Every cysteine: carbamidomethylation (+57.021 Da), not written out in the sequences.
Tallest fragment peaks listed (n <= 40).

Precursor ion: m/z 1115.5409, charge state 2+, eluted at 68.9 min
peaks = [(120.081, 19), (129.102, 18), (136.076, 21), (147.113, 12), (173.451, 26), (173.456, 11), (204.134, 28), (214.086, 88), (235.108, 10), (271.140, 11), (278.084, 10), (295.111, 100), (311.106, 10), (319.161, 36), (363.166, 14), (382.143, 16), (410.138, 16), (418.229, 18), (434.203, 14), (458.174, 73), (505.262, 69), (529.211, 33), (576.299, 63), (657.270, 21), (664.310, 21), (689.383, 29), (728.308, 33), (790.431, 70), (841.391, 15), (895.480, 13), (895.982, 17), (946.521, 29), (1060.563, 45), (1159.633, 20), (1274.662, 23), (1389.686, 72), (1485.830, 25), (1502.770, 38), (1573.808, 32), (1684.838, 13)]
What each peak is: 147.113 (y1); 204.134 (y2); 319.161 (y3); 418.229 (y4); 505.262 (y5); 576.299 (y6); 689.383 (y7); 790.431 (y8); 946.521 (y10); 1060.563 (y11); 1159.633 (y12); 1274.662 (y13); 1389.686 (y14); 1502.770 (y15); 1573.808 (y16); 295.111 (b2); 458.174 (b3); 529.211 (b4); 657.270 (b5); 728.308 (b6); 841.391 (b7); 129.102 (y1-18); 1684.838 (y17-17); 664.310 (b6-64); 235.108 (int(YA)); 271.140 (int(AQA)); 311.106 (int(M[+15.9949]Y)); 363.166 (int(YAQ)); 382.143 (int(M[+15.9949]YA)); 434.203 (int(YAQA)); 120.081 (Imm-F); 136.076 (Imm-Y)
Top candidate: FM[+15.9949]YAQAIDDVNGVTLASVDGK
Conf.: near certain
Mods: oxidation on M2
Calculated monoisotopic mass: 2229.0623 Da
Precursor error: +2.2 ppm
Explained intensity: 83%
Cleavages seen: 18 of 20
From protein: Large ribosomal subunit protein uL18 (rplR, A0AA86ANT6)
Taxon: Sulfurospirillum multivorans
Stretches of unproven order: F1-M2, G12-V13

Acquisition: The study's record names Sulfurospirillum multivorans and Sulfurospirillum cavolei NBRC 109482. Cells lysed by bead mill; crude extract run briefly into SDS gel, band excised, reduced, alkylated, trypsin digested, ZipTip desalted; nano-LC C18 90 min gradient, Orbitrap Fusion DDA with HCD. Experimental condition: material: cells; extract: crude extract, short SDS gel cleanup. Enzymatic digestion was performed using trypsin. Fragmentation by HCD; spectra measured on Orbitrap Fusion.